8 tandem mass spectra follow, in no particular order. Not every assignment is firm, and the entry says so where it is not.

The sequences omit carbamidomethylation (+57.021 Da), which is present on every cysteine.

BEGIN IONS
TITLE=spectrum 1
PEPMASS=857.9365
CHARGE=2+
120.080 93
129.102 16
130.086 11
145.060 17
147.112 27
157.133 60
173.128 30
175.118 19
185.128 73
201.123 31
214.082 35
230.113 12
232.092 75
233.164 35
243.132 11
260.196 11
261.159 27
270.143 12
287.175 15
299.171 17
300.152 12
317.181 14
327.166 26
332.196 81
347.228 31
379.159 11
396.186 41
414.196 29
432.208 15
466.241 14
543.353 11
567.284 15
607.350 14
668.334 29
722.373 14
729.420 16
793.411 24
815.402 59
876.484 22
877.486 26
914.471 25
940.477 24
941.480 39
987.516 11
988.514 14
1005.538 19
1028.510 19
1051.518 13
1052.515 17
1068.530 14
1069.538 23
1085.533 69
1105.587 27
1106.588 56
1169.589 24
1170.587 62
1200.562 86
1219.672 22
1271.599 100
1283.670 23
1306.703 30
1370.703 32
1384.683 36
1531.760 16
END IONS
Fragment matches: 147.112 -> y1 | 260.196 -> y2 | 347.228 -> y3 | 607.350 -> y5 | 722.373 -> y6 | 793.411 -> y7 | 940.477 -> y8 | 145.060 -> b2 | 232.092 -> b3 | 432.208 -> b5 | 129.102 -> y1-H2O | 130.086 -> y1-NH3 | 543.353 -> y5-CH4SO | 876.484 -> y8-CH4SO | 1051.518 -> y9-H2O | 214.082 -> b3-H2O | 327.166 -> b4-H2O | 414.196 -> b5-H2O | 120.080 -> imm. F
Putative IDs:
  SGSLSLTQ(deam)FADM(ox)ISLK (confidence 0.85)

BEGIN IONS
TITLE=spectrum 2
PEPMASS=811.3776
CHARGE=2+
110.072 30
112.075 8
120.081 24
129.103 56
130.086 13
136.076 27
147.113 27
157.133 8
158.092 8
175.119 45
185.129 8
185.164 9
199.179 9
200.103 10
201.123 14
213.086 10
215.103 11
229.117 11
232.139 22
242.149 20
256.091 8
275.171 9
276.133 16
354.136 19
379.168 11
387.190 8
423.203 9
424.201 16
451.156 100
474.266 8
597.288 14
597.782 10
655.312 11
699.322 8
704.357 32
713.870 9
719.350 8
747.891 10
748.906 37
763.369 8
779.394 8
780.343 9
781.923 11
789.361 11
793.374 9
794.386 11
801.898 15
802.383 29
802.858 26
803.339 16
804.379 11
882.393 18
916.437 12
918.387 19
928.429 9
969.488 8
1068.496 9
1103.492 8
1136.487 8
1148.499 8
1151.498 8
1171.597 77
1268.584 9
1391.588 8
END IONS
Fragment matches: 175.119 -> y1 | 232.139 -> y2 | 474.266 -> y4 | 704.357 -> y6 | 916.437 -> y8 | 1171.597 -> y11 | 200.103 -> b2 | 451.156 -> b5 | 918.387 -> b10 | 158.092 -> y1-NH3 | 802.858 -> precursor-NH3++
Putative IDs:
  AQGGDGVVPDTELEGR with a sodium ion in place of a proton (+21.982 Da) (unlocalised) (confidence 0.40)

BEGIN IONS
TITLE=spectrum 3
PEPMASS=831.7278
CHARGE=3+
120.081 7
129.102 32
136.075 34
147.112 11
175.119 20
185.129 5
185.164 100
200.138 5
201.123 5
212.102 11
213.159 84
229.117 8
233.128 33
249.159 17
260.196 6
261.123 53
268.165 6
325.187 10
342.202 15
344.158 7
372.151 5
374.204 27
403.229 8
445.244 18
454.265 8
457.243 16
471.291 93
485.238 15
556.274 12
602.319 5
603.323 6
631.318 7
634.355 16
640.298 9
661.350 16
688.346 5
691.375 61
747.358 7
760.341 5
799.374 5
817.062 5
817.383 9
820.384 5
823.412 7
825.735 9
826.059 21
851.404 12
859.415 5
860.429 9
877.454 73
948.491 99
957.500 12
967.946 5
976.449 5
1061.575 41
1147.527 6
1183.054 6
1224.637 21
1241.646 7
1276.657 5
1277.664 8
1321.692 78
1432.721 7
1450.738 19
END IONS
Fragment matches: 175.119 -> y1 | 403.229 -> y3 | 747.358 -> y6 | 957.500 -> y8 | 1241.646 -> y11 | 976.449 -> y17++ | 1147.527 -> y20++ | 1183.054 -> y21++ | 200.138 -> b2 | 859.415 -> y15-H2O++ | 967.946 -> y17-NH3++ | 760.341 -> b14-NH3++ | 825.735 -> precursor-H2O+++ | 826.059 -> precursor-NH3+++
Putative IDs:
  KANDITDEVLDGLNPIQTDVER with a calcium ion in place of two protons (+37.947 Da); the site is not settled (confidence 0.40)

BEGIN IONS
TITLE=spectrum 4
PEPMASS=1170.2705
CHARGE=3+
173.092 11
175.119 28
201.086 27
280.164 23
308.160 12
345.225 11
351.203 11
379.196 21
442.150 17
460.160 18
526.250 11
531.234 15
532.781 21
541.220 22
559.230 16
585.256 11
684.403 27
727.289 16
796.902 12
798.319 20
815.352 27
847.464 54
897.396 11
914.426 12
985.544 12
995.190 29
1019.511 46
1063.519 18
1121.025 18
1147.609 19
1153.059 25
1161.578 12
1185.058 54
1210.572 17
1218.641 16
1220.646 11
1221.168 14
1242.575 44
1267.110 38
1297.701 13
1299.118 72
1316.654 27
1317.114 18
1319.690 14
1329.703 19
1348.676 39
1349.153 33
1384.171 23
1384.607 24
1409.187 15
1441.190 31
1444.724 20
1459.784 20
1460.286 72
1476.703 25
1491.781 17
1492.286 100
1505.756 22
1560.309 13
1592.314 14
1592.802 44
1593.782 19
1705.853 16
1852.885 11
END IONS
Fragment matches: 175.119 -> y1 | 532.781 -> y9++ | 985.544 -> y17++ | 1220.646 -> y22++ | 1329.703 -> y24++ | 1492.286 -> y27++ | 1592.314 -> y29++ | 526.250 -> b5 | 1297.701 -> y24-CH4SO++ | 1560.309 -> y29-CH4SO++ | 308.160 -> b3-H2O | 379.196 -> b4-H2O | 1592.802 -> y29++ isotope
Putative IDs:
  EPVAEPDIM(ox)ATNGVVHVITN(deam)VLQPPANRPQER (confidence 0.30)
  EPVAEPDIM(ox)ATNGVVHVITNVLQ(deam)PPANRPQER (confidence 0.15)
  EPVAEPDIM(ox)ATN(deam)GVVHVITNVLQPPANRPQER (confidence 0.05)
These differ only in where the modification sits.

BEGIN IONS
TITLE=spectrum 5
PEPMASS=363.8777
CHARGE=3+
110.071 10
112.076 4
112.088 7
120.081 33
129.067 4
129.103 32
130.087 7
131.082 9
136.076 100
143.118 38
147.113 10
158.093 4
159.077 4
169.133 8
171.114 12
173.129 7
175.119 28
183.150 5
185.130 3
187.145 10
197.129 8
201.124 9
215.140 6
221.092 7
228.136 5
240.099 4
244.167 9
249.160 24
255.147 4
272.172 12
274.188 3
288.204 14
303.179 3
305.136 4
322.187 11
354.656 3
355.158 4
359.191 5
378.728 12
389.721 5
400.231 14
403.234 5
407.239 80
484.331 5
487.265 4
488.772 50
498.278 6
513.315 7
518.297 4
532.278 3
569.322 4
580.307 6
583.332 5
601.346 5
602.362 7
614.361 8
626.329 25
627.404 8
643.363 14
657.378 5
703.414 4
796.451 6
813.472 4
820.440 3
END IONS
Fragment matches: 175.119 -> y1 | 272.172 -> y2 | 643.363 -> y6 | 322.187 -> y6++ | 378.728 -> y7++ | 813.472 -> y8 | 407.239 -> y8++ | 488.772 -> y9++ | 158.093 -> y1-NH3 | 255.147 -> y2-NH3 | 498.278 -> y4-NH3 | 569.322 -> y5-NH3 | 796.451 -> y8-NH3 | 249.160 -> a2 | 129.067 -> GA internal | 131.082 -> AS-CO internal | 143.118 -> GL-CO internal | 159.077 -> AS internal | 171.114 -> GL internal | 221.092 -> YG internal | 228.136 -> GLG internal | 112.088 -> imm. R-NH3 | 136.076 -> imm. Y
Putative IDs:
  LYGLGASRPR (confidence 0.99)

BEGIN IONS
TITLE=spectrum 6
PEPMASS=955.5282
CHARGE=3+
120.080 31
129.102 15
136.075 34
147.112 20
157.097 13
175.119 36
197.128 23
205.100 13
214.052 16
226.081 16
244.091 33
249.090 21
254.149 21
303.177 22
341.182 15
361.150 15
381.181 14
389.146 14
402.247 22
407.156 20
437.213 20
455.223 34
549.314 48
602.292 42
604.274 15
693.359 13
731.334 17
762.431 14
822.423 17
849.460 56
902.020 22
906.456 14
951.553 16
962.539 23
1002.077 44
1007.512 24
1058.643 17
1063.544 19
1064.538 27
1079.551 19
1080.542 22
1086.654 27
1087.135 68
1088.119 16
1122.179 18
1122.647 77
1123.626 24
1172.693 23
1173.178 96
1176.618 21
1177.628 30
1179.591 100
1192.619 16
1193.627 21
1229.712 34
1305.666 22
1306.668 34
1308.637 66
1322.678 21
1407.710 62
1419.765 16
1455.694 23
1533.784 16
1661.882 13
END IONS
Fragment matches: 175.119 -> y1 | 902.020 -> y16++ | 951.553 -> y17++ | 1002.077 -> y18++ | 1087.135 -> y20++ | 1122.647 -> y21++ | 1173.178 -> y22++ | 1229.712 -> y23++ | 244.091 -> b2 | 407.156 -> b3 | 226.081 -> b2-H2O | 389.146 -> b3-H2O | 731.334 -> b7-H2O | 136.075 -> imm. Y
Putative IDs:
  ENYLTAGLTVGQVRPLVPLQPVTQN(deam)R (confidence 0.60)
  ENYLTAGLTVGQVRPLVPLQ(deam)PVTQNR (confidence 0.10)
  ENYLTAGLTVGQ(deam)VRPLVPLQPVTQNR (confidence 0.10)
  ENYLTAGLTVGQVRPLVPLQPVTQ(deam)NR (confidence 0.10)
These differ only in where the modification sits.

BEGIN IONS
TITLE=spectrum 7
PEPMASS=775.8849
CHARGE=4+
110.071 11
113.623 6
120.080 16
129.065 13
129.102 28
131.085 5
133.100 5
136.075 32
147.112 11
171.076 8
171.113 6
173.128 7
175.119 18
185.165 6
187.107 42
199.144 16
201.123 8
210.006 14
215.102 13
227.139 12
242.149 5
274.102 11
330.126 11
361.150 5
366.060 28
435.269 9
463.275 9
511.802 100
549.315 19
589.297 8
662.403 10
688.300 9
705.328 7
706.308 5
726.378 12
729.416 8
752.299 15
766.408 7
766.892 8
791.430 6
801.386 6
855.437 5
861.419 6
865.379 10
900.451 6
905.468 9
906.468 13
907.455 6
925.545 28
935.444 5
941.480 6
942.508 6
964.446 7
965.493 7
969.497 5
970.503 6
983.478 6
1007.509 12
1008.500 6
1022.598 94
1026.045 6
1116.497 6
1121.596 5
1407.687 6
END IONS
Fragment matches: 175.119 -> y1 | 435.269 -> y3 | 549.315 -> y4 | 662.403 -> y5 | 791.430 -> y6 | 906.468 -> y7 | 1007.509 -> y8 | 1407.687 -> y12 | 215.102 -> b2 | 330.126 -> b3 | 187.107 -> a2 | 120.080 -> imm. F | 136.075 -> imm. Y
Putative IDs:
  DVDAAYM(ox)N(deam)KVELQAKADTLTDEINFLR (confidence 0.60)
  DVDAAYM(ox)NKVELQ(deam)AKADTLTDEINFLR (confidence 0.20)
  DVDAAYM(ox)NKVELQAKADTLTDEINFLR via the M+1 peak (confidence 0.05)

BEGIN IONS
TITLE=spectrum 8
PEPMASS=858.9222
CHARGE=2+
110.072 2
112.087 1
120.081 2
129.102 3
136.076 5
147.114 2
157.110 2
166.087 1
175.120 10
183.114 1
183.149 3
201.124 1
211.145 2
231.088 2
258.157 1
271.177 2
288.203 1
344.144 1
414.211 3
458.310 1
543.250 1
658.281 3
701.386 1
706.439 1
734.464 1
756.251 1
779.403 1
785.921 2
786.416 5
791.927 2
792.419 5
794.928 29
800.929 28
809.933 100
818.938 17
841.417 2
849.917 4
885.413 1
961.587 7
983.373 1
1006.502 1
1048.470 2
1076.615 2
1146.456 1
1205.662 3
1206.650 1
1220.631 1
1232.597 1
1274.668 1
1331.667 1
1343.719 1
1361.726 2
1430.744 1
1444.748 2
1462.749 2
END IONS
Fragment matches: 175.120 -> y1 | 288.203 -> y2 | 458.310 -> y4 | 734.464 -> y6 | 961.587 -> y8 | 1076.615 -> y9 | 1205.662 -> y10 | 258.157 -> b2 | 756.251 -> b6 | 983.373 -> b8 | 1146.456 -> b9 | 157.110 -> y1-H2O | 271.177 -> y2-NH3 | 1274.668 -> y11-H3PO4 | 1361.726 -> y12-H3PO4 | 1462.749 -> y13-H3PO4 | 414.211 -> b4-H3PO4 | 543.250 -> b5-H3PO4 | 658.281 -> b6-H3PO4 | 885.413 -> b8-H3PO4 | 1048.470 -> b9-H3PO4 | 1232.597 -> b11-H3PO4 | 1331.667 -> b12-H3PO4 | 1444.748 -> b13-H3PO4 | 809.933 -> precursor-H3PO4++ | 849.917 -> precursor-H2O++ | 112.087 -> imm. R-NH3 | 136.076 -> imm. Y
Putative IDs:
  RTSS(ph)EDNLYLAVLR (confidence 0.70)
  RTS(ph)SEDNLYLAVLR (confidence 0.30)
These differ only in where the modification sits.

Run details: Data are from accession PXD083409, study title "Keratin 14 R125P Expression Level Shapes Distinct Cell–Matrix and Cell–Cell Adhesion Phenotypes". Species sampled: Homo sapiens. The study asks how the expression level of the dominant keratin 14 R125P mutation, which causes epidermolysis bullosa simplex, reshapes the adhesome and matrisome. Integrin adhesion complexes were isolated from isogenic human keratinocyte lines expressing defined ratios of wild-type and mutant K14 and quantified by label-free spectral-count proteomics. Sample details: material: integrin adhesion complexes from keratinocytes; time: 72 h culture; extract: DTBP-crosslinked integrin adhesion complex isolation, in-gel trypsin digestion. The proteins were cleaved with trypsin. The mass spectrometer was Q Exactive HF.